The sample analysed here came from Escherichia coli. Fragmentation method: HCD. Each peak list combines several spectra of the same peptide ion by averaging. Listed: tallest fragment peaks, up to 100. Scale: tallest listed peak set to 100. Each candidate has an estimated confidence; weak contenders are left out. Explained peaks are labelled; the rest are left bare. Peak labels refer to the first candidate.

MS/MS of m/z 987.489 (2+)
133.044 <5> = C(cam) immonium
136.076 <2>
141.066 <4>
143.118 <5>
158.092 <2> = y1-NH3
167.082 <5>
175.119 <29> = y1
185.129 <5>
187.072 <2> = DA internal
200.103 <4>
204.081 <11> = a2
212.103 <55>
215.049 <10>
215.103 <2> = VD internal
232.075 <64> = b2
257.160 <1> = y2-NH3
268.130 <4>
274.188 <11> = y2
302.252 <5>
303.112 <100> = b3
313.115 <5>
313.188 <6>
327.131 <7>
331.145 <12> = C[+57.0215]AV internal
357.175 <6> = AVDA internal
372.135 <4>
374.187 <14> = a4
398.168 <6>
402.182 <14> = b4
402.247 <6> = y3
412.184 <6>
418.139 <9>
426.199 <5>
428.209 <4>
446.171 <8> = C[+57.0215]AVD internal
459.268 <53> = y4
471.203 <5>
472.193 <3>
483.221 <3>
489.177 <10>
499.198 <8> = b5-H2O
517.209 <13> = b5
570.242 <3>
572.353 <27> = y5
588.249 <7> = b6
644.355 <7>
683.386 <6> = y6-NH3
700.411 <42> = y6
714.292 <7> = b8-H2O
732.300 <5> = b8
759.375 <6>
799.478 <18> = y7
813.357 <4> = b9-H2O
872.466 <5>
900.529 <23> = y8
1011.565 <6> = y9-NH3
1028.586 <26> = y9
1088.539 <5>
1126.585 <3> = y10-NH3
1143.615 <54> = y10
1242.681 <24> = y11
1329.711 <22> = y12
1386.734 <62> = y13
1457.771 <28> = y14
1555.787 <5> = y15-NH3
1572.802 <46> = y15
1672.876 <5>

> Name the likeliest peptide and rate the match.
AC[+57.0215]AVDAGSVDQTVQLGQVR (99%)

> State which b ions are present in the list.
b2, b3, b4, b5, b6 and b8.

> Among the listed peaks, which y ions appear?
y1, y2, y3, y4, y5, y6, y7, y8, y9, y10, y11, y12, y13, y14 and y15.